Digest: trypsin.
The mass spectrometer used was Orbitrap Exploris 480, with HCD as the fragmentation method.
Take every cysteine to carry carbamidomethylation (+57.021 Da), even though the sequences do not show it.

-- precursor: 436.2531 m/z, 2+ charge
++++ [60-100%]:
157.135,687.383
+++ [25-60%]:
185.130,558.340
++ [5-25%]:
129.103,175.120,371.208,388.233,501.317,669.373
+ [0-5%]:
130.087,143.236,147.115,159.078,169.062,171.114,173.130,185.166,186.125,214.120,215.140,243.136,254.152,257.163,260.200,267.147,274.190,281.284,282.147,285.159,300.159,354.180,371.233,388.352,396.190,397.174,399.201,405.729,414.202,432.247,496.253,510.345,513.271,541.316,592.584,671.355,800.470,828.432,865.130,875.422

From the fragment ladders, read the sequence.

The neutral mass of the precursor (m/z 436.2531, 2+) is 870.492 Da.

y series from the C-terminal end, starting value H2O + H+ (19.018):
y1 175.120: +156.102 = R
y2 274.190: +99.070 = V
y3 388.233: +114.043 = N
y4 501.317: +113.084 = L/I
y5 558.340: +57.023 = G
y6 687.383: +129.043 = E
y7 800.470: +113.087 = L/I
The gap from the last y ion to the whole peptide (MH+) is 71.03, which corresponds to A

The matched sequence, ALEGINVR, has a theoretical mass of 870.492 Da. The ladders do not distinguish L from I.

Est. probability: 99%
What each peak is:
- 157.135: a2+
- 171.114: int(GI)
- 175.120: y1+
- 185.130: b2+
- 186.125: int(NV-CO)
- 214.120: int(NV)
- 215.140: int(LE-CO)
- 243.136: int(LE)
- 257.163: y2-NH3+
- 274.190: y2+
- 282.147: int(LEG-H2O)
- 285.159: int(GIN)
- 300.159: int(LEG)
- 371.208: y3-NH3+
- 388.233: y3+
- 414.202: int(EGIN)
- 501.317: y4+
- 541.316: y5-NH3+
- 558.340: y5+
- 669.373: y6-H2O+
- 687.383: y6+
- 800.470: y7+